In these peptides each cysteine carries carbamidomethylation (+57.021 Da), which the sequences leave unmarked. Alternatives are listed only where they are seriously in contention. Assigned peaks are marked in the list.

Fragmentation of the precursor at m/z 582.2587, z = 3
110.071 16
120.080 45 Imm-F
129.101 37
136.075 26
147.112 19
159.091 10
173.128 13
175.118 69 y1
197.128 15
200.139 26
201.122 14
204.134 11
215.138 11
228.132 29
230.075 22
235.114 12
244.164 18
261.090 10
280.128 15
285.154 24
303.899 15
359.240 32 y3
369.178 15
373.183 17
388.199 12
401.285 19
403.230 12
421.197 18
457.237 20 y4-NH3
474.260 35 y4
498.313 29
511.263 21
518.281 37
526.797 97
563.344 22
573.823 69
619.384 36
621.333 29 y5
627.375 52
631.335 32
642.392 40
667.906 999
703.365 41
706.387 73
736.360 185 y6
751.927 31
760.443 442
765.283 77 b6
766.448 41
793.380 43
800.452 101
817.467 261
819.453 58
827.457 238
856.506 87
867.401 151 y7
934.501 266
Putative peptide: KM[Oxidation]CDDVIMDFDALR (99%)
Modifications: oxidation on M2 | Molecular formula: C72H117N19O25S3 | Precursor mass error: -5.0 ppm | Matched intensity: 15% | Backbone bonds with an ion: 7 of 13 | Observed mass: 1743.754 Da | Order taken from the database: K1-V6, A12-L13

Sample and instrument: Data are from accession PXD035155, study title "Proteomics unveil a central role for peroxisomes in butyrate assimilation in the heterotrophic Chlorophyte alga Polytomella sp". Sample species: Polytomella sp. SAG 198.80. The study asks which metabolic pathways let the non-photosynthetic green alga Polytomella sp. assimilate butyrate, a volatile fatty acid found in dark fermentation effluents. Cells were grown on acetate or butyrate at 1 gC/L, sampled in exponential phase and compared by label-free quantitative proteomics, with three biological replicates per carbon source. Experimental condition: strain: SAG 198.80; material: cells; medium: HAP medium with acetate (1 gC/L); time: exponential growth phase. Protease for the digest: trypsin. Run on Q Exactive HF.